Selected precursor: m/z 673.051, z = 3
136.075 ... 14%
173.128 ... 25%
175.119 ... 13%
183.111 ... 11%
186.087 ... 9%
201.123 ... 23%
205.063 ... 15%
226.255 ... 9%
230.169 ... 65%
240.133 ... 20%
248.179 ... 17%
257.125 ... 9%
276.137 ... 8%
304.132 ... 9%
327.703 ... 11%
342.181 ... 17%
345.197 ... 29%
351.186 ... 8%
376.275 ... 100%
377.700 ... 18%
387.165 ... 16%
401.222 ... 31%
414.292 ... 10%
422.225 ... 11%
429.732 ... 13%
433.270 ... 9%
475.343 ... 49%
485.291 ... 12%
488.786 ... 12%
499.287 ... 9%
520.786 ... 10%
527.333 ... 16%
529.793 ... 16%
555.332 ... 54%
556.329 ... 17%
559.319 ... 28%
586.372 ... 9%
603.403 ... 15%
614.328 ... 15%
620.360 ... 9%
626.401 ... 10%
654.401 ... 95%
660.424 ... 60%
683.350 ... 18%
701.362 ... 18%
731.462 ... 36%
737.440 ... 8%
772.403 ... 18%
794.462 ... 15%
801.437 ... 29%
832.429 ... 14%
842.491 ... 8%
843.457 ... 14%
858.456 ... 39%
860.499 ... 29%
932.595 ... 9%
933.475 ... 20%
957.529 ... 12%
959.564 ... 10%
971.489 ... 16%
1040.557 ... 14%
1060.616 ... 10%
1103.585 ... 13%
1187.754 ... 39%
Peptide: [TMT6plex]-DPIVM[Oxidation]GVTVEAGQVK[TMT6plex]
P(correct): 99%
Modifications: a TMT 6/10/11-plex tag on the N-terminus, oxidation on M5 and a TMT 6/10/11-plex tag on K15 | Chemical formula: C83[13C]8H155N19[15N]2O27S | Calculated mass: 2016.1331 Da | Explained intensity: 60% | Cleavages seen: 13 of 14 | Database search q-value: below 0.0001 | Source protein: Eukaryotic translation initiation factor 5B (EIF5B, O60841) | Residues: 1106-1120 | Residues the ladder does not order: P2-I3
Annotation: int VT-CO 173.128 | int VT-H2O 183.111 | int GQ 186.087 | int VT 201.123 | int M[Oxidation]G 205.063 | intact tag 230.169 | int AGQ 257.125 | int VM[Oxidation]G 304.132 | b1 345.197 | y1 376.275 | y2 475.343 | a3 527.333 | b3 555.332 | y3-NH3 586.372 | y3 603.403 | b4 654.401 | y4 660.424 | y5 731.462 | b5-CH4SO 737.440 | b6-CH4SO 794.462 | b5 801.437 | y6-H2O 842.491 | b6 858.456 | y6 860.499 | b7 957.529 | y7 959.564 | b8-H2O 1040.557 | y8 1060.616

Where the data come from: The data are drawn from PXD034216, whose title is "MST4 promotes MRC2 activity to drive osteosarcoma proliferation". Species of origin: Homo sapiens. Recorded for this sample: strain: SaOS-2; material: osteosarcoma cells; tmt mix: MST4 overexpression and empty vector control, three replicates each. Proteolysis was carried out with trypsin. For these measurements the instrument was Orbitrap Fusion and fragmentation was done by HCD.